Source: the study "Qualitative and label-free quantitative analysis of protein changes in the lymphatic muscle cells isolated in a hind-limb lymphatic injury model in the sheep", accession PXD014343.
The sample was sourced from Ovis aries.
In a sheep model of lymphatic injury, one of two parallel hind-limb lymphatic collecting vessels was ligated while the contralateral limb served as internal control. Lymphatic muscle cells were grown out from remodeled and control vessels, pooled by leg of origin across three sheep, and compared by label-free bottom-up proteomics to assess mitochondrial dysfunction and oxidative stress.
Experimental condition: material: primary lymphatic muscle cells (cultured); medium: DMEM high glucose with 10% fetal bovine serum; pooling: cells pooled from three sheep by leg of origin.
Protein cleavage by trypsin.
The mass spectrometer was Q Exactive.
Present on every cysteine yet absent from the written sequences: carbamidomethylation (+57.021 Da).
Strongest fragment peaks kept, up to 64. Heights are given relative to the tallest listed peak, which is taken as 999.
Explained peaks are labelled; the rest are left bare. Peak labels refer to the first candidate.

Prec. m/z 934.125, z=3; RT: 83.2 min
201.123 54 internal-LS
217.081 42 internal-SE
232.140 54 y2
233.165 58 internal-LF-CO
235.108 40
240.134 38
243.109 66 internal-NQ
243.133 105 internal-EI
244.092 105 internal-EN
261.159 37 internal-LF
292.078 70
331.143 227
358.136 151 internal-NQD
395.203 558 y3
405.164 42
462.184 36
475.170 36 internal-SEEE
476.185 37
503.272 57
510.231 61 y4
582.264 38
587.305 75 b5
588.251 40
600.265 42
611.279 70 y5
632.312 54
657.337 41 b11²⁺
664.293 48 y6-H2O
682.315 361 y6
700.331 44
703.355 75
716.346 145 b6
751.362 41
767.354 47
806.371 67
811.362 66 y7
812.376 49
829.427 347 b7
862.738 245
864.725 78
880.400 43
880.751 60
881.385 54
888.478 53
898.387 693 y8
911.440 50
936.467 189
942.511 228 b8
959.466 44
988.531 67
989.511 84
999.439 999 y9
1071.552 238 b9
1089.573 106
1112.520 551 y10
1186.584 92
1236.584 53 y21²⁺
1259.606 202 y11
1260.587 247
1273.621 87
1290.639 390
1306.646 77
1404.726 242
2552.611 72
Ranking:
1. KLSEEEILENQDLFLTSEATDYGR	99%
Modified residues: none; Formula: C121H190N30O46; Calculated mass: 2799.3450 Da; Bonds covered: 17 of 23; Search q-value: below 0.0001; Order not fixed by the main ion series: K1-S3, N10-Q11, D12-L13, G23-R24